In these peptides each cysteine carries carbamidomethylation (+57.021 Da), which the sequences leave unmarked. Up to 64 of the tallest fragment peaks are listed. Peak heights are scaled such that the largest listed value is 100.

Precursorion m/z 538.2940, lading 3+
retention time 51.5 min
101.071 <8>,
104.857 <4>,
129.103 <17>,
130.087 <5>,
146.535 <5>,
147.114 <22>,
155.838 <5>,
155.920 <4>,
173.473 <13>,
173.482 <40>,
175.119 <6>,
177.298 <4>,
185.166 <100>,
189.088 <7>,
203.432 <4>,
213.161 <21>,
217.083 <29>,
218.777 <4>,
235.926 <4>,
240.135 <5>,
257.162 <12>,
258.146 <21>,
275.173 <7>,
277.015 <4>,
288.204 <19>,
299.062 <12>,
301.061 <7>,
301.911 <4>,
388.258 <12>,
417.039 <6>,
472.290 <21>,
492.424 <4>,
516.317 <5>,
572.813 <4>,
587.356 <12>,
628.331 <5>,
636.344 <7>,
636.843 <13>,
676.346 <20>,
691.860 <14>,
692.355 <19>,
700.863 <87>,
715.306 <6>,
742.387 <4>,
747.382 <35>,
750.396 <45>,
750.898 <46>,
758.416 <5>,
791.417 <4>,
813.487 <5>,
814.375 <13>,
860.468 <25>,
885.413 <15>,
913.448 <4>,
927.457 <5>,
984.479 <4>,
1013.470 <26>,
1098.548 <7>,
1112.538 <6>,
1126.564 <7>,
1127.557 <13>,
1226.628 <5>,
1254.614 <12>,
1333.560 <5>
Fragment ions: y1 = 147.114 | y2 = 275.173 | y3 = 388.258 | y4 = 516.317 | y5 = 587.356 | y11^2+ = 636.344 | y12^2+ = 700.863 | y13^2+ = 750.396 | b2 = 213.161 | b8 = 927.457 | y1-H2O = 129.103 | y1-NH3 = 130.087 | y2-H2O = 257.162 | y2-NH3 = 258.146 | y12-H2O^2+ = 691.860 | y12-NH3^2+ = 692.355 | a2 = 185.166 | Q immonium = 101.071 | y13^2+ isotope = 750.898
Peptide candidates:
1) IVEQGRDEVAQLQK - firm
Mass error: +1.3 ppm; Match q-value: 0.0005; Organism: Nitratidesulfovibrio vulgaris

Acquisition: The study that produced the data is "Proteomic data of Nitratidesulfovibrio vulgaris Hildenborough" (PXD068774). The sample material stems from Nitratidesulfovibrio vulgaris str. Hildenborough. Experimental condition: strain: Hildenborough DSM 644; material: whole cell pellet; treatment: no sulfamethoxazole; dose: 0 µM; medium: hydrogen, acetate, sulfate; time: day 31, late stationary phase; extract: tryptic digest of crude extract. Digestion: trypsin. Instrument: Orbitrap Fusion (fragmentation by HCD).